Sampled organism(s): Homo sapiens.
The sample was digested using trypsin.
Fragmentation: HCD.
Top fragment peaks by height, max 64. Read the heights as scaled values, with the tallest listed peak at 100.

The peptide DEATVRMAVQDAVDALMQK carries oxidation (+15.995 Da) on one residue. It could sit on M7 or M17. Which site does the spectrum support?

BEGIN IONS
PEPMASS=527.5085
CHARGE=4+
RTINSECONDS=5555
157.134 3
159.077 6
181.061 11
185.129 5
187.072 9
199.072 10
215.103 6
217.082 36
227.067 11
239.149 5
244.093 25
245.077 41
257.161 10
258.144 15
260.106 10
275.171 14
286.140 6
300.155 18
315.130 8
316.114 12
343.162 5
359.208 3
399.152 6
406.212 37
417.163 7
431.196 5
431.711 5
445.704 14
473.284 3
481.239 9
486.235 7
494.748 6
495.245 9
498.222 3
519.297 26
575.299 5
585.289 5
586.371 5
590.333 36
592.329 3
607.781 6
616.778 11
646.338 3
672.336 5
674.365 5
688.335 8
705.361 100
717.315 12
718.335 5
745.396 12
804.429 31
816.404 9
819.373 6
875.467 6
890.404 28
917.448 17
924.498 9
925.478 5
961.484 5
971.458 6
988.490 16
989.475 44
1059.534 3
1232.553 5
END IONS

On the basis of y3 at 406.212, y5 at 590.333 and y6 at 705.361, the site that fits is M7, not M17. Position of the modification: M7. Written out: DEATVRM[Oxidation]AVQDAVDALMQK.

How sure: 0.99
Peak assignments: 157.134 (int(AL-CO)) | 159.077 (int(DA-CO)) | 185.129 (int(AL)) | 187.072 (int(DA)) | 215.103 (int(VD)) | 217.082 (a2) | 227.067 (b2-H2O) | 244.093 (int(QD)) | 245.077 (b2) | 257.161 (y2-H2O) | 258.144 (y2-NH3) | 260.106 (int(MQ)) | 275.171 (y2) | 286.140 (int(DAV)) | 300.155 (int(DAL)) | 315.130 (int(QDA)) | 316.114 (b3) | 343.162 (int(VQD)) | 399.152 (b4-H2O) | 406.212 (y3) | 417.163 (b4) | 431.196 (int(DALM)) | 445.704 (b8(2+)) | 486.235 (b9-H2O(2+)) | 495.245 (b9(2+)) | 498.222 (b5-H2O) | 519.297 (y4) | 590.333 (y5) | 607.781 (b11-H2O(2+)) | 616.778 (b11(2+)) | 672.336 (b6) | 688.335 (y6-NH3) | 705.361 (y6) | 804.429 (y7) | 819.373 (b7) | 875.467 (y8) | 890.404 (b8) | 925.478 (b9-CH4SO) | 961.484 (a9) | 971.458 (b9-H2O) | 989.475 (b9) | 1232.553 (b11)